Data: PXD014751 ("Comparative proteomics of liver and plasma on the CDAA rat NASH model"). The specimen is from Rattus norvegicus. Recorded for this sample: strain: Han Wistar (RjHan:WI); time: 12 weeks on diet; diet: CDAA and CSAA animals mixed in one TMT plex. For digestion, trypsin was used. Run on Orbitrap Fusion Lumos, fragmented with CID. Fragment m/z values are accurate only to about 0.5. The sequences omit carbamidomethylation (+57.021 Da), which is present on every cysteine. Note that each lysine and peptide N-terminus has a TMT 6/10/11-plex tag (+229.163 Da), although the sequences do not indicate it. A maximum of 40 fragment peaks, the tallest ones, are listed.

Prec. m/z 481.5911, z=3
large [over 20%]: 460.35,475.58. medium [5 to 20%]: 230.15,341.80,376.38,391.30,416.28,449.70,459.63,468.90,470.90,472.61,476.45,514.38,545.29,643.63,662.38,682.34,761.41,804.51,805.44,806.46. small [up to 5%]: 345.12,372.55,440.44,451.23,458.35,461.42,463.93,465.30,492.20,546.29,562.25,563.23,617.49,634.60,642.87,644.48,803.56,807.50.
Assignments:
m/z 341.80: y5++
m/z 391.30: y6++
m/z 416.28: y3
m/z 449.70: b6++
m/z 475.58: precursor-H2O+++
m/z 492.20: b2
m/z 514.38: b7++
m/z 545.29: y4
m/z 546.29: y4 isotope
m/z 563.23: b3
m/z 662.38: b4
m/z 682.34: y5
m/z 761.41: b5
Candidate: M(ox)DAVVHEIQR (99%)
Elemental formula: C58[13C]4H104N17[15N]O19S
Matched intensity: 31%
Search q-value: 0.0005
Source protein: Cytochrome P450 2E1 (Cyp2e1, P05182)